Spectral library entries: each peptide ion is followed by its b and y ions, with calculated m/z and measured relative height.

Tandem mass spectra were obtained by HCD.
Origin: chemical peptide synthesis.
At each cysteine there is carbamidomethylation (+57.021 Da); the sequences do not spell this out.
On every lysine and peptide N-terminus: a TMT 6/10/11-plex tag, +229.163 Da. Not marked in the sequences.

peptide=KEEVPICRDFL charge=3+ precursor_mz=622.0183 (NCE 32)
132.10	3	y1
279.17	5	y2
294.22	10	b1^2
358.74	22	b2^2
423.26	100	b3^2
460.74	9	y7^2
472.79	68	b4^2
521.32	10	b5^2
550.30	3	y4
577.86	33	b6^2
587.43	2	b1
657.88	9	b7^2
710.33	8	y5
920.47	53	y7
944.58	7	b4
1019.53	11	y8
1148.58	5	y9
1277.62	4	y10

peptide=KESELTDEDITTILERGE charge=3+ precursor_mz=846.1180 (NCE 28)
631.36	67	b7^2
753.39	100	b9^2
809.93	67	b10^2
918.49	33	y8

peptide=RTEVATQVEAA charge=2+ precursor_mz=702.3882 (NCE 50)
161.09	44	y2
386.27	51	b1
393.74	100	b5^2
444.26	63	b6^2
487.32	14	b2
508.29	53	b7^2
616.36	98	b3
715.43	56	b4
786.47	47	b5
887.51	53	b6
1015.57	30	b7

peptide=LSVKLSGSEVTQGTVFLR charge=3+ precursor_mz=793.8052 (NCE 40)
175.12	36	y1
288.20	4	y2
343.25	100	b1
430.29	9	b2
435.27	2	y3
443.81	11	b4^2
500.35	7	b5^2
529.35	4	b3
543.87	7	b6^2
572.38	2	b7^2
615.89	7	b8^2
680.42	27	b9^2
692.41	7	y6
729.95	13	b10^2
780.47	9	b11^2
820.47	4	y7
844.50	7	b12^2
873.01	4	b13^2
921.52	7	y8
923.54	7	b14^2
926.03	4	y15^2
1019.08	4	y17^2
1020.58	7	y9
1149.63	2	y10
1236.66	4	y11
1293.68	9	y12
1380.71	11	y13
1493.80	7	y14

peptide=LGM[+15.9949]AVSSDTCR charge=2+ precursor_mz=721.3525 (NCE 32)
175.12	22	y1
335.15	4	y2
343.25	32	b1
400.28	10	b2
436.20	100	y3
547.31	5	b3
551.22	4	y4
618.35	7	b4
638.26	5	y5
717.42	14	b5
725.29	13	y6
804.45	6	b6
824.36	9	y7
891.48	2	b7
895.39	16	y8
1006.51	34	b8
1042.43	2	y9
1099.45	13	y10
1107.56	6	b9
1267.59	5	b10

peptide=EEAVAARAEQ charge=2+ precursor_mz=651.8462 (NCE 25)
147.08	9	y1
276.12	3	y2
347.16	4	y3
359.21	23	b1
478.77	25	b7^2
488.26	22	b2
559.29	9	b3
578.81	100	b9^2
645.33	11	y6
658.36	14	b4
744.40	5	y7
800.44	7	b6
815.44	13	y8
944.48	10	y9

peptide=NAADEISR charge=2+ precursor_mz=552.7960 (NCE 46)
175.12	61	y1
262.15	14	y2
344.21	32	b1
375.24	21	y3
415.25	29	b2
486.29	25	b3
504.28	48	y4
601.31	100	b4
619.30	7	y5
690.34	5	y6
730.36	45	b5
761.38	8	y7
843.44	2	b6

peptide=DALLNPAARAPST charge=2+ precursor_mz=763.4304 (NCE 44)
120.07	1	y1
207.10	7	y2
304.15	19	y3
345.20	100	b1
375.19	5	y4
416.23	72	b2
529.32	56	b3
531.29	2	y5
576.34	5	b9^2
602.33	2	y6
642.40	25	b4
673.36	2	y7
756.45	32	b5
770.42	8	y8
853.50	1	b6
884.46	3	y9
924.54	2	b7
995.57	1	b8
997.54	3	y10
1110.63	2	y11
1181.66	6	y12

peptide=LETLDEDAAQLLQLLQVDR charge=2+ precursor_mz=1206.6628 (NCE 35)
175.12	80	y1
290.15	14	y2
343.25	67	b1
389.21	9	y3
472.30	85	b2
517.27	15	y4
573.34	43	b3
630.36	22	y5
686.43	39	b4
743.44	18	y6
801.46	100	b5
871.50	19	y7
930.50	15	b6
984.58	20	y8
1045.53	84	b7
1097.67	19	y9
1116.56	21	b8
1187.60	29	b9
1296.76	29	y11
1315.66	35	b10
1367.80	89	y12
1428.74	25	b11
1482.83	18	y13
1541.83	13	b12
1611.87	53	y14
1726.90	35	y15

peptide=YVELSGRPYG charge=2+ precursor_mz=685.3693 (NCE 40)
239.10	32	y2
336.16	93	y3
393.23	93	b1
492.30	48	b2
517.80	32	b7^2
549.28	11	y5
566.32	4	b8^2
621.34	100	b3
636.31	12	y6
734.43	43	b4
749.39	37	y7
821.46	26	b5
977.51	28	y9

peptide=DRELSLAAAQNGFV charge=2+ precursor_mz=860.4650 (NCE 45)
118.09	5	y1
265.15	17	y2
345.20	59	b1
501.30	14	b2
507.79	100	b7^2
543.31	58	b8^2
578.83	15	b9^2
630.34	9	b3
642.86	7	b10^2
699.88	2	b11^2
743.42	7	b4
830.46	17	b5
943.54	17	b6
1014.58	24	b7
1085.62	15	b8
1156.65	7	b9
1284.71	2	b10

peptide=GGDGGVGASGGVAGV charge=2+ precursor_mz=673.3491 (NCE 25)
118.09	12	y1
175.11	16	y2
246.14	48	y3
345.21	6	y4
402.23	4	y5
459.26	14	y6
516.26	2	b4
546.29	10	y7
573.28	10	b5
672.35	66	b6
674.35	14	y9
729.37	26	b7
773.42	2	y10
800.41	78	b8
887.46	34	y12
944.46	16	b10
1001.48	100	b11
1002.49	40	y13
1100.55	60	b12
1171.59	8	b13
1228.61	4	b14